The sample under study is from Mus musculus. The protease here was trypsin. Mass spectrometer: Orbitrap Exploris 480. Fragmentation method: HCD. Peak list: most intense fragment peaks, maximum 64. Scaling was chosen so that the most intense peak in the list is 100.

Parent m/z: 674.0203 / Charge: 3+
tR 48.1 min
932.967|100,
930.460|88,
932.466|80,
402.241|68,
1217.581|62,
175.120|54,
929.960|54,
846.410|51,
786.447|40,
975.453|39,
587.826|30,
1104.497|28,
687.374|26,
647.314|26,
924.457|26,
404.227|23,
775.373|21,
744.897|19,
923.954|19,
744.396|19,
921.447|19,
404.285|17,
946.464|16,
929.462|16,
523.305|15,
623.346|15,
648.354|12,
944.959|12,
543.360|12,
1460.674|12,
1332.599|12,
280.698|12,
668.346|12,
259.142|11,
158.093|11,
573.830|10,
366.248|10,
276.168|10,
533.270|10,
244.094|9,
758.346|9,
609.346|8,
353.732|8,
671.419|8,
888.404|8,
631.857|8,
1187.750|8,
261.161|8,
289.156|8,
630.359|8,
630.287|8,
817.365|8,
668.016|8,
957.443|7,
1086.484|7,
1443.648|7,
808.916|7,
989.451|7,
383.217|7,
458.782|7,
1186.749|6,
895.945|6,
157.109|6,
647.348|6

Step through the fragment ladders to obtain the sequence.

The precursor ion at m/z 674.0203 carries charge 3+, so its neutral mass is 2019.039 Da.

y ladder from the C-terminus, baseline water + proton = 19.018:
y1 175.120: +156.102 = R
y2 276.168: +101.048 = T
y3 404.227: +128.059 = Q
y4 533.270: +129.043 = E
y5 647.314: +114.044 = N
y6 775.373: +128.059 = Q
y7 846.410: +71.037 = A
y8 975.453: +129.043 = E
y9 1104.497: +129.044 = E
y10 1217.581: +113.084 = L/I
y11 1332.599: +115.018 = D
y12 1460.674: +128.075 = Q
Whole peptide (MH+) minus the last y ion: 559.37 = a gap that may be R + V, after taking off the terminal +304.21 (this step gives no order)

Putting the steps together: {559.37}QDLEEAQNEQTR. This is not a full sequence. L is written for L/I.

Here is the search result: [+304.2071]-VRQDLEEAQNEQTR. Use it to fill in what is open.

559.37 Da is [+304.2071]-VR, whose residues add up to 559.377.
The peptide's calculated mass is 2019.031 Da.

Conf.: 0.99
Identified fragments: 175.120 = y1, 276.168 = y2, 404.227 = y3, 533.270 = y4, 647.314 = y5, 775.373 = y6, 846.410 = y7, 975.453 = y8, 1104.497 = y9, 1217.581 = y10, 1332.599 = y11, 1460.674 = y12, 404.285 = b1, 280.698 = b2^2, 402.241 = b4^2, 458.782 = b5^2, 523.305 = b6^2, 587.826 = b7^2, 623.346 = b8^2, 687.374 = b9^2, 744.396 = b10^2, 808.916 = b11^2, 157.109 = y1-18, 158.093 = y1-17, 259.142 = y2-17, 630.287 = y5-17, 758.346 = y6-17, 957.443 = y8-18, 1086.484 = y9-18, 1443.648 = y12-17, 543.360 = b2-17, 671.419 = b3-17, 786.447 = b4-17, 668.016 = p-18^3, 668.346 = p-17^3, 244.094 = int. QD, 744.897 = b10^2 iso1